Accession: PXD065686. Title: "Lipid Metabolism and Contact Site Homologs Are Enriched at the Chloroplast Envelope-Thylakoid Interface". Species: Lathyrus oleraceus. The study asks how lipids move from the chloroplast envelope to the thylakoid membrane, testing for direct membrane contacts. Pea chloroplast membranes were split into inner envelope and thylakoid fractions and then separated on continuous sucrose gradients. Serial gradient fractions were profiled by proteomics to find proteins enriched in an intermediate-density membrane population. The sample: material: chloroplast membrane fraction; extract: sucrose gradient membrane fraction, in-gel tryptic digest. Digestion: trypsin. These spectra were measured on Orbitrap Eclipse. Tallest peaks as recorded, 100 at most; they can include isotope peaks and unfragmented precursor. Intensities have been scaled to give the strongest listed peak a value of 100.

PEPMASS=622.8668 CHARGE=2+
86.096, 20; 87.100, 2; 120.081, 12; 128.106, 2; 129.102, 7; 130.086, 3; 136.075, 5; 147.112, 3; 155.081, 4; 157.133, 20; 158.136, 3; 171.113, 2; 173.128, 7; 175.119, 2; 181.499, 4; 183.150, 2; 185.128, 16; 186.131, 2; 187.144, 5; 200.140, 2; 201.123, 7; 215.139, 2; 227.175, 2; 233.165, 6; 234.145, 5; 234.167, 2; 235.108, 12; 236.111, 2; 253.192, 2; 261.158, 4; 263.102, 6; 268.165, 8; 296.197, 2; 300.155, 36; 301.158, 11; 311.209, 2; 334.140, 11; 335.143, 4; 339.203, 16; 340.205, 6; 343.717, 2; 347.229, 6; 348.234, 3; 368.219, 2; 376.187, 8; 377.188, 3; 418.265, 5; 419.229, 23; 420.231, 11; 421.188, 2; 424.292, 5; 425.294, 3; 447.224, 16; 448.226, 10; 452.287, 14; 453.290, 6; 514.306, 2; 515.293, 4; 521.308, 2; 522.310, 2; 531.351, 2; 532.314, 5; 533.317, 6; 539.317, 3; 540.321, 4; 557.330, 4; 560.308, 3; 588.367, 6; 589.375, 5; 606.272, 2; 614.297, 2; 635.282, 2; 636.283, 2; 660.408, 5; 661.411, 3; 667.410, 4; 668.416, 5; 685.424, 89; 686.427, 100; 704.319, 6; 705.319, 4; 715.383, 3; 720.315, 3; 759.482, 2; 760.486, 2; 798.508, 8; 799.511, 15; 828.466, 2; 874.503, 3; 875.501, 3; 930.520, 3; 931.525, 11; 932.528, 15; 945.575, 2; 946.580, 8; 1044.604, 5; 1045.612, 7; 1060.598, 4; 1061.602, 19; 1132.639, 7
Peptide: LADFIPGLALSK
Probability: 0.99
Chemical formula: C59H97N13O16
Calculated mass: 1243.7176 Da
Mass error: +1.1 ppm
Intensity explained: 53%
Cleavages seen: 10 of 11
Protein's organism: Pisum sativum
Measured neutral mass: 1243.719 Da
Stretches of unproven order: L1-A2
Peaks accounted for:
mz,ion
86.096,immonium L/I
87.100,immonium L/I iso1
120.081,immonium F
129.102,y1-H2O
130.086,y1-NH3
147.112,y1
157.133,a2
158.136,a2 iso1
185.128,b2
186.131,b2 iso1
234.145,y2
268.165,internal IPG
300.155,b3
301.158,b3 iso1
334.140,internal ADF
335.143,internal ADF iso1
339.203,internal PGLA
340.205,internal PGLA iso1
347.229,y3
348.234,y3 iso1
376.187,internal DFI
377.188,internal DFI iso1
418.265,y4
419.229,a4
420.231,a4 iso1
447.224,b4
448.226,b4 iso1
452.287,internal PGLAL
453.290,internal PGLAL iso1
531.351,y5
532.314,a5
539.317,internal PGLALS
560.308,b5
588.367,y6
667.410,y7-H2O
685.424,y7
798.508,y8
945.575,y9
1060.598,y10